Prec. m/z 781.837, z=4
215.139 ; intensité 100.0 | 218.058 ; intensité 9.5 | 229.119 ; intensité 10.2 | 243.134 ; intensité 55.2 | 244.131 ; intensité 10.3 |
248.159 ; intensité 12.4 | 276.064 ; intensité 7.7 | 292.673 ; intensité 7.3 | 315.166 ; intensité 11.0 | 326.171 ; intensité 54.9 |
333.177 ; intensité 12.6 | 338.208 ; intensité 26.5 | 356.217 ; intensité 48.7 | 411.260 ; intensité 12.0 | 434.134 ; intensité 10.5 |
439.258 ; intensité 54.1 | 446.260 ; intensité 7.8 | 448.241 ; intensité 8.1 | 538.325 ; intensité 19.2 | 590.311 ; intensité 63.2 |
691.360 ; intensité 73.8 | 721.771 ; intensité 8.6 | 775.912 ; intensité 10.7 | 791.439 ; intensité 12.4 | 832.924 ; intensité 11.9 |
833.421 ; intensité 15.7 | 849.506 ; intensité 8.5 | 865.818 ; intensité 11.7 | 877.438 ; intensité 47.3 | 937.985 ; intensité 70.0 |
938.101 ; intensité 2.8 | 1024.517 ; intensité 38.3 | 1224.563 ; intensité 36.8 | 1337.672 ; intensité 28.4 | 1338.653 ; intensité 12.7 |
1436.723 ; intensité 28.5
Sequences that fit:
  GC(+57.02)DTADC(+57.02)NDDAVHALDEAVAFWTGSLEGK (90%)
Calculated monoisotopic mass: 3123.3186 Da; Share of listed intensity explained: 30%; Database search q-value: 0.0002; Protein: Iron starvation induced protein (ISIP2A, B7FYL2); Protein's organism: Phaeodactylum tricornutum; Order not fixed by the main ion series: G1-C2, D3-T4, A5-D16, E17-A20, G24-S25, E27-K29
Ions assigned: 333.18 y3; 446.26 y4; 590.31 y6; 691.36 y7; 877.44 y8; 1024.52 y9; 218.06 b2; 434.13 b4; 865.82 b16²⁺; 315.17 y3-H2O

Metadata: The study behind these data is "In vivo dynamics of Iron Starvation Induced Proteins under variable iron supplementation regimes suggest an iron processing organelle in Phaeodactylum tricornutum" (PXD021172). Source organism: Phaeodactylum tricornutum. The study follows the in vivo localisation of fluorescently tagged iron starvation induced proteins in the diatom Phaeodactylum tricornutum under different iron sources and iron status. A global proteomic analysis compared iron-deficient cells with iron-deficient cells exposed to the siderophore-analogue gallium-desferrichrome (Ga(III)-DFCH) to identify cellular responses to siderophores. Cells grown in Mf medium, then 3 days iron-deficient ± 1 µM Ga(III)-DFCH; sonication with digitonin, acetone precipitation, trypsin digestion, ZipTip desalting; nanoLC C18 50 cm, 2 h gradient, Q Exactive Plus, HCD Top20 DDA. Recorded for this sample: material: cells. Peptides were generated by digestion with trypsin. The instrument was Q Exactive Plus.